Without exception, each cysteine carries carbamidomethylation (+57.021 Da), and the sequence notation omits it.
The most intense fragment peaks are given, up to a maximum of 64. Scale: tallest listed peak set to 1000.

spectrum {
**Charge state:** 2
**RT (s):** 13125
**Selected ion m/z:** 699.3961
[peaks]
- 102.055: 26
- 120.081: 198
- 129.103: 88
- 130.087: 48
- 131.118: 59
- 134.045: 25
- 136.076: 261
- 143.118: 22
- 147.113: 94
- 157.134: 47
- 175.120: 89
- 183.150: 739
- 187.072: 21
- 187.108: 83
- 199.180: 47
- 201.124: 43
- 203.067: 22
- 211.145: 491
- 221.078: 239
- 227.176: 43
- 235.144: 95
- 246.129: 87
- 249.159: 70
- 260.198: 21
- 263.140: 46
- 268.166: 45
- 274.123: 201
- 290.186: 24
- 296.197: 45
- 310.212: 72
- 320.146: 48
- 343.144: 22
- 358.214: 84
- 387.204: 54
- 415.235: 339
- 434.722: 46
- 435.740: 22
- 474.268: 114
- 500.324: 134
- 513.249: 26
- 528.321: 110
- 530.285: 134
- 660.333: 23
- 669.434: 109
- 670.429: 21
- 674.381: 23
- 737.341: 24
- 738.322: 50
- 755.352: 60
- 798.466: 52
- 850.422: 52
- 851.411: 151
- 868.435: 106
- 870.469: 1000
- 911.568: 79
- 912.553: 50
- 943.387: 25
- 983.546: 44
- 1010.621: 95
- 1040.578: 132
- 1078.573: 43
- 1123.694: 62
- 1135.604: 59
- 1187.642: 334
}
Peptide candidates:
1. PIFGIPLADAVER | 0.99
Molecular formula: C65H104N16O18
Calculated monoisotopic mass: 1396.7715 Da
Error: +4.4 ppm
Explained intensity: 55%
Cleavages seen: 7 of 12
Source protein: RalA-binding protein 1 (RALBP1, Q15311)
Protein positions: 188-200
Neutral mass: 1396.778 Da
Marked peaks: y1 175.120, y4 474.268, y6 660.333, y8 870.469, y8++ 435.740, y9 983.546, y10 1040.578, y11 1187.642, b2 211.145, b3 358.214, b4 415.235, b5 528.321, a2 183.150, a5 500.324, int AD 187.072, int GIP 268.166, immonium E 102.055, immonium F 120.081

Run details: Sample: Homo sapiens. The enzyme used for digestion was trypsin. Dissociation method: HCD.